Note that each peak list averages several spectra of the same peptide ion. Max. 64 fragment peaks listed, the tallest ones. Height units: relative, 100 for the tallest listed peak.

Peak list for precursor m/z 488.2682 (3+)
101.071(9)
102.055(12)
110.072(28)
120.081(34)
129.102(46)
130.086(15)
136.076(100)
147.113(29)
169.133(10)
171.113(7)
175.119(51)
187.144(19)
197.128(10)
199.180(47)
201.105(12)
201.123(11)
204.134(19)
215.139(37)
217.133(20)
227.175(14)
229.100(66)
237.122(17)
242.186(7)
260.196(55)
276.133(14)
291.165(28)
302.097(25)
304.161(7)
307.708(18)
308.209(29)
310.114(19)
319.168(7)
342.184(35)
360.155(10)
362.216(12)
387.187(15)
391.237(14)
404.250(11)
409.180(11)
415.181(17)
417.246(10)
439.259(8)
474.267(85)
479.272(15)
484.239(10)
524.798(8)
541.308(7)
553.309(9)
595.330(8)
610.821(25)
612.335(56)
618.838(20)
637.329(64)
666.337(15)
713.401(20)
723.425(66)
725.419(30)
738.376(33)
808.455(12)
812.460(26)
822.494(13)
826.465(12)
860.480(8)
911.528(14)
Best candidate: KPVTGEITYGLER (firm, 99%)
PTMs: none
Share of listed intensity explained: 33%
Bonds covered: 7 of 12
Protein match: Glycine--tRNA ligase alpha subunit (glyQ, P00960)
Species: Escherichia coli
Peaks accounted for: y1 +R 175.119, y2 +E 304.161, y3 +L 417.246, y4 +G 474.267, y5 +Y 637.329, y5²⁺ 319.168, y6 +T 738.376, b6 612.335, b7 +I 725.419, b8 +T 826.465, b8-H2O 808.455, internal VTGE 387.187, internal PVTGE 484.239, imm. E 102.055, imm. Y 136.076

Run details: The biological source of the sample is Escherichia coli. Ions fragmented via HCD.